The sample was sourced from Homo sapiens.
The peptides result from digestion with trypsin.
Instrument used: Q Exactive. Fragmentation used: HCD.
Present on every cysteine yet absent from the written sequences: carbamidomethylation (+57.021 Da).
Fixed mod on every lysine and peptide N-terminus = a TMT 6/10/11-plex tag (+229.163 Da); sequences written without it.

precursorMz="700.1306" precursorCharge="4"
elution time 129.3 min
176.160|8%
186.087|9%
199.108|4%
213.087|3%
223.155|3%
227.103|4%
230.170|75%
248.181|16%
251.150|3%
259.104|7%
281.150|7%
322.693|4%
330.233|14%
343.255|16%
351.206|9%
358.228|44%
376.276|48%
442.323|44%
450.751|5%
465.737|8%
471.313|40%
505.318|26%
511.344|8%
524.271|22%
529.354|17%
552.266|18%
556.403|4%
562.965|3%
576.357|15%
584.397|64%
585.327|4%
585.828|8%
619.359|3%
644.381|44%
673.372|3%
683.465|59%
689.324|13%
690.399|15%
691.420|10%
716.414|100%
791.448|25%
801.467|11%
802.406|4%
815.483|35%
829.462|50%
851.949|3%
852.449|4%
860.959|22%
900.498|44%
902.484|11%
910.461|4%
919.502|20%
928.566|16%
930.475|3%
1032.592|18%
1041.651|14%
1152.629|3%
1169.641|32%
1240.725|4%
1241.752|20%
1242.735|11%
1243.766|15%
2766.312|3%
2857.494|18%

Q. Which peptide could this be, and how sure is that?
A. LVSDGQALPEM(+15.99)EIHLQTNAEK
Confidence: fairly high, 90%

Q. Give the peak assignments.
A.
230.170	tag ion
343.255	b(1)
376.276	y(1)
442.323	b(2)
505.318	y(2)
511.344	b(3)-H2O
529.354	b(3)
576.357	y(3)
585.327	y(8)++
644.381	b(4)
673.372	y(4)-NH3
690.399	y(4)
791.448	y(5)
801.467	a(6)
829.462	b(6)
900.498	b(7)
902.484	y(6)-NH3
919.502	y(6)
1032.592	y(7)
1152.629	y(8)-NH3
1169.641	y(8)

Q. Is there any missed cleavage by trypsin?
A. Missed sites: 0.

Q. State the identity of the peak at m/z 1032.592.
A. You are looking at y(7) at m/z 1032.592, which corresponds to the last 7 residues (LQTNAEK), charge 1+.